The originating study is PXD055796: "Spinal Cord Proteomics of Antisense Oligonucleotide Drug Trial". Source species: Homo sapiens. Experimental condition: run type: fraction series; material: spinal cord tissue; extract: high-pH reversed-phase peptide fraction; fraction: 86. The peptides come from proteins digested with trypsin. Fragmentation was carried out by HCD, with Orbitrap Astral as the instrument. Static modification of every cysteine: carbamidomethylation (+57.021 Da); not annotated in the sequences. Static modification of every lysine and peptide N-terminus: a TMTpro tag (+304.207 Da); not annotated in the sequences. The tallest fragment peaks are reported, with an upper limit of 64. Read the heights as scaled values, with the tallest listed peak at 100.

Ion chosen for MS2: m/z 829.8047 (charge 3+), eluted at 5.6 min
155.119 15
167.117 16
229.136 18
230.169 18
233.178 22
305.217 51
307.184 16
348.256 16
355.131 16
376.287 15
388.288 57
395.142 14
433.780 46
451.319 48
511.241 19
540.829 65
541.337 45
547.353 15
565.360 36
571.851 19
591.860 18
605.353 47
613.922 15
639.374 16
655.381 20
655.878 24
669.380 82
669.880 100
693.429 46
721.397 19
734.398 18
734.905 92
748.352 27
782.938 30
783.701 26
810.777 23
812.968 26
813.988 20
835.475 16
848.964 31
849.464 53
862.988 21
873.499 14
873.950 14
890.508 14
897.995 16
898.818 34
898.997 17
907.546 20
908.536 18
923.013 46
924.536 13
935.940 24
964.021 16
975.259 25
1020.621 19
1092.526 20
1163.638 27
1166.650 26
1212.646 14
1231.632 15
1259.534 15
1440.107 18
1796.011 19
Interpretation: KEVDEQMLNVQNK (0.99)
Molecular formula: C89[13C]21H186N22[15N]6O33S; Theoretical neutral mass: 2486.3984 Da; Error: -2.5 ppm; Matched intensity: 35%; Backbone bonds with an ion: 8 of 12; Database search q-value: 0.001; Precursor neutral mass: 2486.392 Da
Fragment matches: 433.780 b2^2, 451.319 y1, 540.829 b4^2, 547.353 y2-H2O, 565.360 y2, 605.353 b5^2, 669.380 b6^2, 669.880 b6^2 M+1, 693.429 y3, 734.905 b7^2, 782.938 b8-NH3^2, 897.995 b10^2